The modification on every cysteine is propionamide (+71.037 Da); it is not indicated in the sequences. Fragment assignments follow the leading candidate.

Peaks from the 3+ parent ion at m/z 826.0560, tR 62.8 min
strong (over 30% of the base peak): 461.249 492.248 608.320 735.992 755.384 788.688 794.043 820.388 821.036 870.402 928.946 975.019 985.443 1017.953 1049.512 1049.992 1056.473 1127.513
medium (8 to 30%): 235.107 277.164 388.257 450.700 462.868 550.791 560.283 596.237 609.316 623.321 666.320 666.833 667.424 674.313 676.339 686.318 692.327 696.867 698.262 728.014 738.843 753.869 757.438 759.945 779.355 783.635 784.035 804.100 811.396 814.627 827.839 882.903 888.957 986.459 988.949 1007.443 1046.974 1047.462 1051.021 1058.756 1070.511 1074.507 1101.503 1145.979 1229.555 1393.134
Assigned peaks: [(461.249, "y4"), (608.320, "y5"), (755.384, "y6"), (870.402, "y7"), (985.443, "y8"), (1056.473, "y9"), (1127.513, "y10"), (928.946, "y17 2+"), (1049.512, "y19 2+"), (492.248, "b4"), (666.320, "b12-H2O 2+"), (820.388, "parent-NH3 3+")]
Proposed peptide: NTYLQKPSQGMTAADDFFQGTR
P(correct): 90%
Formula: C107H162N30O36S
Calculated mass: 2475.1489 Da
Error: -1.1 ppm
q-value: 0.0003
Protein match: Dihydropyrimidinase-related protein 1 (CRMP1, Q14194)
Residues: 73-94
Organism: Homo sapiens
Measured neutral mass: 2475.146 Da
Peptide ends: one end was not made by the enzyme
Order not fixed by the main ion series: N1-Y3, K6-T12, Q19-R22

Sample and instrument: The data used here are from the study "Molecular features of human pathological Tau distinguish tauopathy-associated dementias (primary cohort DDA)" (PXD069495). The origin of the sample is Homo sapiens. The sample: material: cerebral cortex; clinical group: chronic traumatic encephalopathy; extract: sarkosyl-insoluble fraction. Digestion of the proteins employed trypsin. Data acquired on timsTOF Pro.